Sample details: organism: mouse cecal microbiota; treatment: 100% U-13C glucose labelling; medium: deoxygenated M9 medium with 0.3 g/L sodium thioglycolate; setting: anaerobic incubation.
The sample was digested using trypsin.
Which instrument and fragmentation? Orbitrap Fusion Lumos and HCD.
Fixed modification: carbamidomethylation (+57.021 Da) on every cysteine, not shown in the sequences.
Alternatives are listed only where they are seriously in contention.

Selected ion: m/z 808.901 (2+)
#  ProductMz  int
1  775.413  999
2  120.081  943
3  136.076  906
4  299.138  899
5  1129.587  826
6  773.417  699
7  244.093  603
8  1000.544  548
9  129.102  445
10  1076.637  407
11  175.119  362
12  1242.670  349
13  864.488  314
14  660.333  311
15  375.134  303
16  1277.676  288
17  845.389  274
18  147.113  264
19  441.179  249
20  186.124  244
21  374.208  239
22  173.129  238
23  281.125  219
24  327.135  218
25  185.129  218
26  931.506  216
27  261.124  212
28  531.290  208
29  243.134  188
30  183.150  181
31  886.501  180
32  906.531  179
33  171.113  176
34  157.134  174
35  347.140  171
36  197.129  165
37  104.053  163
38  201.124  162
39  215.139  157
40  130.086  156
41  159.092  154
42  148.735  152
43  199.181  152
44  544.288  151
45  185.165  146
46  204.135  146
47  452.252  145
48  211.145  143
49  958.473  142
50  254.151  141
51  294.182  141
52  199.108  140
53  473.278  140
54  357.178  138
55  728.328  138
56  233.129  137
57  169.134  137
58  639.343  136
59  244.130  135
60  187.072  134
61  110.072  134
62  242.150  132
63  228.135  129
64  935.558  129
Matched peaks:
- y1, 175.119
- y4, 531.290
- y5, 660.333
- y6, 773.417
- y7, 886.501
- y8, 1000.544
- y9, 1129.587
- y10, 1242.670
- b2, 187.072
- b3, 244.093
- b4, 375.134
- a4, 347.140
- int IEN, 357.178
- imm M, 104.053
Sequence: ADGMIENILENLER
Reliability: secure, 99%
Molecular formula: C67H113N19O25S
Bonds covered: 10 of 13
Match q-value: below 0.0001
Observed mass: 1615.787 Da